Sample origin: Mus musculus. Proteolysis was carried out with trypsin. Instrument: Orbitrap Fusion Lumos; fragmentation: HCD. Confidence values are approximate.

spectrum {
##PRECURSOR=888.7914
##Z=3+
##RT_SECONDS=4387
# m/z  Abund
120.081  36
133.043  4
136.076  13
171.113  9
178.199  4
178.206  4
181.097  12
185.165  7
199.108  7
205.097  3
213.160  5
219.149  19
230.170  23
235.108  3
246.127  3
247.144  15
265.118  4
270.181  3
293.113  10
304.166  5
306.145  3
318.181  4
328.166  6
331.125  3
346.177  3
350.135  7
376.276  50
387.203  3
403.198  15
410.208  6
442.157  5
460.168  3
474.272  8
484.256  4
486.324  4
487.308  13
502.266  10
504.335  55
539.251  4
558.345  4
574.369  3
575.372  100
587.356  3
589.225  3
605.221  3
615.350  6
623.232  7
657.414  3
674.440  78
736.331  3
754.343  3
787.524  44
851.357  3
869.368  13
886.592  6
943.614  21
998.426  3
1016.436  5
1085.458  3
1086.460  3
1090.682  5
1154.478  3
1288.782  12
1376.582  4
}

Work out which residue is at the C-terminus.
Lysine, K.

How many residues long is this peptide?
Its length is 22 residues.

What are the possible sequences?
FVYEGSADFSC[Carbamidomethyl]LPTFGVIVAQK[TMT6plex] (prob. 0.99)

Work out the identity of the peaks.
575.372: y3, 674.440: y4, 504.335: y2, 376.276: y1, 787.524: y5, 120.081: imm. F, 230.170: tag ion, 943.614: y7, 219.149: a2, 247.144: b2, 403.198: PTFG internal, 136.076: imm. Y, 869.368: b8, 487.308: y2-NH3, 181.097: PT-H2O internal, 1288.782: y10, 502.266: PTFGV internal, 293.113: YE internal, 171.113: VA internal, 199.108: PT internal, 185.165: VI-CO internal, 350.135: YEG internal, 886.592: y6, 328.166: PTF-H2O internal, 615.350: PTFGVI internal, 410.208: b3, 1090.682: y8, 1016.436: b9, 213.160: VI internal, 304.166: FGV internal, 539.251: b4, 133.043: imm. C(cam), 1376.582: b12, 558.345: y3-NH3, 265.118: YE-CO internal, 486.324: y2-H2O, 657.414: y4-NH3, 205.097: FG internal, 270.181: GVI internal, 736.331: b7-H2O, 346.177: PTF internal, 331.125: GSAD internal, 1086.460: b10-H2O M+1, 1085.458: b10-H2O, 306.145: TFG internal, 235.108: FS internal, 754.343: b7, 998.426: b9-H2O, 851.357: b8-H2O

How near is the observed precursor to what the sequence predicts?
Compared with the calculated m/z (888.7909), the error amounts to +0.6 ppm.